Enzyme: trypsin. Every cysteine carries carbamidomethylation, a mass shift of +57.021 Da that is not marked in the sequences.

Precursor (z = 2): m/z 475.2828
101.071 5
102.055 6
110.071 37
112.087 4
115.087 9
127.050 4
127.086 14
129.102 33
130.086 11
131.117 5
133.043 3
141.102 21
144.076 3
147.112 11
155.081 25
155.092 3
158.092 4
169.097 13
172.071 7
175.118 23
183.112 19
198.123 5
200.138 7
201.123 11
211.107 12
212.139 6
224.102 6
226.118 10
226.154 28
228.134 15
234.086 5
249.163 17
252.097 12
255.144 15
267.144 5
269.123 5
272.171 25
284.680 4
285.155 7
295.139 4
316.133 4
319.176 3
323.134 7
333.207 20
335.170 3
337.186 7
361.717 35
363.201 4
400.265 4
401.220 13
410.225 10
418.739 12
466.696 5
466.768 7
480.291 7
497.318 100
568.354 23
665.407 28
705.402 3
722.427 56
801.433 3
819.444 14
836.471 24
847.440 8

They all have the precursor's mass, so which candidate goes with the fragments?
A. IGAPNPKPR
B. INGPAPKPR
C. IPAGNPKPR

Choice B, INGPAPKPR.

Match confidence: 99%
Assignments: 112.09 -> imm(R-NH3), 127.09 -> internal GP-CO, 141.10 -> internal PA-CO, 144.08 -> internal NG-CO, 155.08 -> internal GP, 158.09 -> y1-NH3, 169.10 -> internal PA, 172.07 -> internal NG, 175.12 -> y1, 200.14 -> a2, 211.11 -> b2-NH3, 226.12 -> internal GPA, 226.15 -> internal PK, 228.13 -> b2, 249.16 -> y4 2+, 255.14 -> y2-NH3, 267.14 -> b3-H2O, 269.12 -> internal NGP, 272.17 -> y2, 284.68 -> y5 2+, 285.16 -> b3, 333.21 -> y6 2+, 361.72 -> y7 2+, 400.27 -> y3, 410.23 -> y8-NH3 2+, 418.74 -> y8 2+, 466.77 -> precursor-NH3 2+, 480.29 -> y4-NH3, 497.32 -> y4, 568.35 -> y5, 665.41 -> y6, 705.40 -> y7-NH3, 722.43 -> y7, 819.44 -> y8-NH3, 836.47 -> y8